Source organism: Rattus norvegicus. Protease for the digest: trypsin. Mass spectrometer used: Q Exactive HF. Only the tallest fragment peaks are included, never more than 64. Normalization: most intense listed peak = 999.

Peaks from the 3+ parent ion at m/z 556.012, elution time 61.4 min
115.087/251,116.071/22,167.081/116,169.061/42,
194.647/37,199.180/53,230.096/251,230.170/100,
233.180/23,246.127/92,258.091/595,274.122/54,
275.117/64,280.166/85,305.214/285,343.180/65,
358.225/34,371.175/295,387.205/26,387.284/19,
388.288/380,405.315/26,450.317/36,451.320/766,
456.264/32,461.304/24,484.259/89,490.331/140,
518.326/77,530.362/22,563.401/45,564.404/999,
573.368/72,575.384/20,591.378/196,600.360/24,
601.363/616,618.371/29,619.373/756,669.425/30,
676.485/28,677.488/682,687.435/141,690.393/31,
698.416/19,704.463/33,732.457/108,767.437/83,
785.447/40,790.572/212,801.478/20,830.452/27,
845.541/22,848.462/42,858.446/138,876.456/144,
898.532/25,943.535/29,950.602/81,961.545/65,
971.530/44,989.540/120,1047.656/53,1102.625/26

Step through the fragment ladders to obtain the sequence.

Precursor m/z 556.012 at 3+ works out to 1665.014 Da neutral mass.

y ladder, starting at 19.018 for water plus a proton, read from the C-terminus:
y1 451.320: +432.302 = K(+304.21)
y2 564.404: +113.084 = L/I
y3 677.488: +113.084 = L/I
y4 790.572: +113.084 = L/I
y5 950.602: +160.030 = C(+57.02)
y6 1047.656: +97.054 = P
Whole peptide (MH+) minus the last y ion: 618.37 = a gap that may be K(+304.21) + W (this step gives no order)

b series | from N-terminus | start H+ (1.007):
b(n) 619.373: +618.366 = a gap that may be K(+304.21) + W (this step gives no order)
b(n) 876.456: +257.083 = a gap that may be C(+57.02) + P, or E + Q (this step gives no order)
b(n) 989.540: +113.084 = L/I
b(n) 1102.625: +113.085 = L/I
Gap between the last b ion and the whole peptide (MH+, less water): 545.39 = a gap that may be K(+304.21) + L/I (this step gives no order)

The steps fix (618.366 Da)PC(+57.02)LLLK(+304.21), where a mass stands for residues that they leave open. I and L are not distinguished.

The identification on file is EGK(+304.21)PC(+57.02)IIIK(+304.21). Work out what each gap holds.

Gap 618.366 -> EGK(+304.21) (618.366)
Calculated mass 1665.014 Da; observed 1665.014 Da.

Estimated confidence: 0.99
Marked peaks:
ion	m/z
b2-H2O	169.061
PC(+57.02)-CO internal	230.096
C(+57.02)I-CO internal	246.127
PC(+57.02) internal	258.091
C(+57.02)I internal	274.122
cleaved tag	305.214
PC(+57.02)I internal	371.175
C(+57.02)II internal	387.205
y1	451.320
PC(+57.02)II internal	484.259
GK(+304.21) internal	490.331
K(+304.21)P internal	530.362
y2	564.404
a3	591.378
b3-H2O	601.363
b3	619.373
y3	677.488
K(+304.21)PC(+57.02) internal	690.393
b4-H2O	698.416
y4	790.572
a5	848.462
b5-H2O	858.446
b5	876.456
y5	950.602
a6	961.545
b6-H2O	971.530
b6	989.540
y6	1047.656
b7	1102.625